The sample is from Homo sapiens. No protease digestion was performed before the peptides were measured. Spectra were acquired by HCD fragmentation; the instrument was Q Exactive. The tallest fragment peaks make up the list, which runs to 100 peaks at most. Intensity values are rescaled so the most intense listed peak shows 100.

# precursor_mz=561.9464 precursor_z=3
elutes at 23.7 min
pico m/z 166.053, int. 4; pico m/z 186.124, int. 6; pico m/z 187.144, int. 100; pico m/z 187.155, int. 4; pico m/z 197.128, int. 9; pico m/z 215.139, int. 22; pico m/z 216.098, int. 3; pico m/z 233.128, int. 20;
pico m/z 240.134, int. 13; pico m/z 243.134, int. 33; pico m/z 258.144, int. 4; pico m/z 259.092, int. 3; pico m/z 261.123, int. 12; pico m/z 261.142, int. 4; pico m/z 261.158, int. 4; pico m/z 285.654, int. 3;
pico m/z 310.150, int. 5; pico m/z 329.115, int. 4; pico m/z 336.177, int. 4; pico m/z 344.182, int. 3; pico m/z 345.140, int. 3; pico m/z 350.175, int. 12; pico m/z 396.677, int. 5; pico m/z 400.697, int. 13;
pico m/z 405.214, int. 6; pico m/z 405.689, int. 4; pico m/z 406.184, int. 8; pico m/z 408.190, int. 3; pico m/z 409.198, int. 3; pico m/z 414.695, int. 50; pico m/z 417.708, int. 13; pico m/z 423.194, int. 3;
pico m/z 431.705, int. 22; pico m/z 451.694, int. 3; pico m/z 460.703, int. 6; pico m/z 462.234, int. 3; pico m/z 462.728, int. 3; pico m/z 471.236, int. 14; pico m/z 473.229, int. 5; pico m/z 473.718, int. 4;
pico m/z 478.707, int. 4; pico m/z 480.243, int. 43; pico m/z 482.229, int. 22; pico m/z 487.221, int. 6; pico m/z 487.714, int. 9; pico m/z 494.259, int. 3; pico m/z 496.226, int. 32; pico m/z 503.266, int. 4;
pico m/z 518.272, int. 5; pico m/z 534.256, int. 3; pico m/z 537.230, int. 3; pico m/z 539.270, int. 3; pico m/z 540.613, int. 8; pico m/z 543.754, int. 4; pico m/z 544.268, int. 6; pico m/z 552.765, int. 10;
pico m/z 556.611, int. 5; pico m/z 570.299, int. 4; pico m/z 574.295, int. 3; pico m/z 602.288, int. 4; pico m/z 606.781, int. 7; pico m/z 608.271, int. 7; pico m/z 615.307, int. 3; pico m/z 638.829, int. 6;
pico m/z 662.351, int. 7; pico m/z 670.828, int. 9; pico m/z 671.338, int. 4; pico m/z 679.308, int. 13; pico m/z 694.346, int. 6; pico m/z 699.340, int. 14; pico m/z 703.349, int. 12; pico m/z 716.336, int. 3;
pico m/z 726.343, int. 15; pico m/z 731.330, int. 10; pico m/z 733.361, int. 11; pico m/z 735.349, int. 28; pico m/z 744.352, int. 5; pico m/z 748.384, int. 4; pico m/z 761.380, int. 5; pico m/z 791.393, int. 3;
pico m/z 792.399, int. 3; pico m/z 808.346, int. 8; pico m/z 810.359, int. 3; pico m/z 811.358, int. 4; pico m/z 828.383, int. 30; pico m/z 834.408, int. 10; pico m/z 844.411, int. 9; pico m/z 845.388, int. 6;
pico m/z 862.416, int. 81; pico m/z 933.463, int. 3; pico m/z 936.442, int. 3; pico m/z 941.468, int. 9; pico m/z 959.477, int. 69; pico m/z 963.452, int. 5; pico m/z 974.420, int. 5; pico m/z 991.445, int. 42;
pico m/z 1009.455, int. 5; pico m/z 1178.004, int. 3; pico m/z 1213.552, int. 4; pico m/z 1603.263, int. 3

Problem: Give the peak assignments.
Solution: y3+ at 261.158; y4+ at 408.190; y5+ at 537.230; y6+ at 608.271; y7+ at 679.308; y8+ at 808.346; y9+ at 936.442; y11++ at 606.781; y12++ at 670.828; y13++ at 735.349; b2+ at 215.139; b3+ at 344.182; b6+ at 748.384; b8++ at 503.266; b10++ at 574.295; b11++ at 638.829; y2-H2O+ at 186.124; y6-CH4SO+ at 544.268; y7-CH4SO+ at 615.307; y8-CH4SO+ at 744.352; y13-CH4SO++ at 703.349; y13-H2O++ at 726.343; b2-H2O+ at 197.128; b8-H2O++ at 494.259; a2+ at 187.144; precursor-CH4SO+++ at 540.613; internal EKF at 405.214; internal EKFE at 534.256

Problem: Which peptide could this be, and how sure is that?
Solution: {"TIEKFEKEAAEM(+15.99)GKG": "99%"}

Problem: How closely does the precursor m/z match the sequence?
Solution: The calculated m/z is 561.9468, so the error is -0.7 ppm.

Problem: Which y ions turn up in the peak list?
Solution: y3, y4, y5, y6, y7, y8, y9, y11, y12 and y13.